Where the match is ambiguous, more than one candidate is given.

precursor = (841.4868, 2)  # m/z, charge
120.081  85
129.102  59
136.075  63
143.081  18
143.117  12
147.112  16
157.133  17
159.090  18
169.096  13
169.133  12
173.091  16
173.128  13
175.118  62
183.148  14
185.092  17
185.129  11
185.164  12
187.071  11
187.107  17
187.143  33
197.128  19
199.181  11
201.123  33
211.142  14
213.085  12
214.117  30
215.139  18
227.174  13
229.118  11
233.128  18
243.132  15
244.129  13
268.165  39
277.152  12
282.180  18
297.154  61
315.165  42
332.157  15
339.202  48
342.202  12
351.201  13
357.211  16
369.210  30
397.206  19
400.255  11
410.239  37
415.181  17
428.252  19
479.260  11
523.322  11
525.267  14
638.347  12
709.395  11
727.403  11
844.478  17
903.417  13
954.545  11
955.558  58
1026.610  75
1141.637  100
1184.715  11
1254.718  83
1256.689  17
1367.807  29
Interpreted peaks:
m/z 175.118: y1+
m/z 955.558: y8+
m/z 1026.610: y9+
m/z 1141.637: y10+
m/z 1254.718: y11+
m/z 1367.807: y12+
m/z 143.081: b2+
m/z 214.117: b3+
m/z 315.165: b4+
m/z 428.252: b5+
m/z 727.403: b8+
m/z 297.154: b4-H2O+
m/z 410.239: b5-H2O+
m/z 523.322: b6-H2O+
m/z 638.347: b7-H2O+
m/z 709.395: b8-H2O+
m/z 400.255: a5+
m/z 157.133: internal AI-CO
m/z 169.096: internal PA
m/z 173.091: internal AT
m/z 173.128: internal LS-CO
m/z 183.148: internal IP-CO
m/z 185.129: internal AI
m/z 187.071: internal DA
m/z 187.143: internal TL-CO
m/z 197.128: internal TL-H2O
m/z 199.181: internal LL-CO
m/z 201.123: internal LS
m/z 211.142: internal IP
m/z 215.139: internal TL
m/z 227.174: internal LL
m/z 229.118: internal LD
m/z 244.129: internal AAT
m/z 282.180: internal AIP
m/z 342.202: internal LLD
m/z 357.211: internal AATL
m/z 369.210: internal PALS
m/z 397.206: internal DAIP
m/z 159.090: imm. W
Proposed peptide: AAATLLDAIPALSWLR
Assignment confidence: 0.99
Competing matches: none
PTMs: none | Error: +1.6 ppm | Bonds covered: 8 of 15 | Source protein: ABC1 atypical kinase-like domain-containing protein (PTTT1_LOCUS21160, A0A8J9T2K9) | Residues: 127-142 | Taxon: Phaeodactylum tricornutum | Stretches of unproven order: I9-L15

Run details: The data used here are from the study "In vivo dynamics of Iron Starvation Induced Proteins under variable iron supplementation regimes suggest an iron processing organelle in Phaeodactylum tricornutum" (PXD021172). This one is from Phaeodactylum tricornutum. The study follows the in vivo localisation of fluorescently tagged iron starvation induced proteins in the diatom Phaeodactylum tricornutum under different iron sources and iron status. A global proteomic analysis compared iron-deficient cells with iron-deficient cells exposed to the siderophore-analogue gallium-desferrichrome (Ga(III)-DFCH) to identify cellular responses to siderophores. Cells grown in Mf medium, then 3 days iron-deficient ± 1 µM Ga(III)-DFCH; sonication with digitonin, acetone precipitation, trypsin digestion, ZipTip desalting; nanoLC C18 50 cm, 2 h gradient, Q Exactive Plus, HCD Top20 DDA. Sample details: material: cells. The proteins were cleaved with trypsin. The experiment used Q Exactive Plus as its mass spectrometer.